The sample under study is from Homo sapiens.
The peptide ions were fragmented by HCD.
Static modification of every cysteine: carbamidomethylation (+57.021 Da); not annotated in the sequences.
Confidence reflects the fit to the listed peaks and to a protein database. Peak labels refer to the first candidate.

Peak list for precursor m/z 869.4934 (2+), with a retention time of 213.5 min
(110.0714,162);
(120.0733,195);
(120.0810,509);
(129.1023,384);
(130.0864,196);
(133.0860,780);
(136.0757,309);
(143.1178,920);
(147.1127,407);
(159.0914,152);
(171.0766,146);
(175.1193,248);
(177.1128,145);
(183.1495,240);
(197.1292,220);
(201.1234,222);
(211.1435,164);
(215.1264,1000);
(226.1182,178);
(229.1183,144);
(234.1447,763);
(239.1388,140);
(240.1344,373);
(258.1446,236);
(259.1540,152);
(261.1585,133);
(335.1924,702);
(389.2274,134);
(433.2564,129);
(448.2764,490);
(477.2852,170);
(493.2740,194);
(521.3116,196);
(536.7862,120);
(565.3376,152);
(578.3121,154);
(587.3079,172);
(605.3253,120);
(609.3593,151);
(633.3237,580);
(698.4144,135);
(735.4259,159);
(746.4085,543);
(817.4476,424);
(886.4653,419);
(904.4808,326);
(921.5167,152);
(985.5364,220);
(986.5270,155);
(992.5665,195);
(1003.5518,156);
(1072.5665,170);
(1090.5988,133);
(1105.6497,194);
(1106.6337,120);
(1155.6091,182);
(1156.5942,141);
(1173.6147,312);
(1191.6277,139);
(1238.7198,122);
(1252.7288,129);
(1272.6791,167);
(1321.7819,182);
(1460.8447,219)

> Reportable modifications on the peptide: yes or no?
Yes, the peptide is modified: acetylation on the N-terminus.

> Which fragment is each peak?
y1: 147.1127
y2: 234.1447
y3: 335.1924
y4: 448.2764
y7: 735.4259
y9: 921.5167
y10: 992.5665
y11: 1105.6497
y12: 1252.7288
b5: 633.3237
b6: 746.4085
b7: 817.4476
b8: 904.4808
b9: 1003.5518
b11: 1191.6277
y1-H2O: 129.1023
y1-NH3: 130.0864
b8-H2O: 886.4653
b9-H2O: 985.5364
b9-NH3: 986.5270
b9-H2O²⁺: 493.2740
b10-H2O: 1072.5665
b10-H2O²⁺: 536.7862
b11-H2O: 1173.6147
b11-H2O²⁺: 587.3079
b12-H2O: 1272.6791
int(TV): 201.1234
int(LD): 229.1183
int(ASV-H2O): 240.1344
int(ASV): 258.1446
int(FL): 261.1585
imm F: 120.0810

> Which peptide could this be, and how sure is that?
(+42.01)-SLDKFLASVSTVLTSK - 99%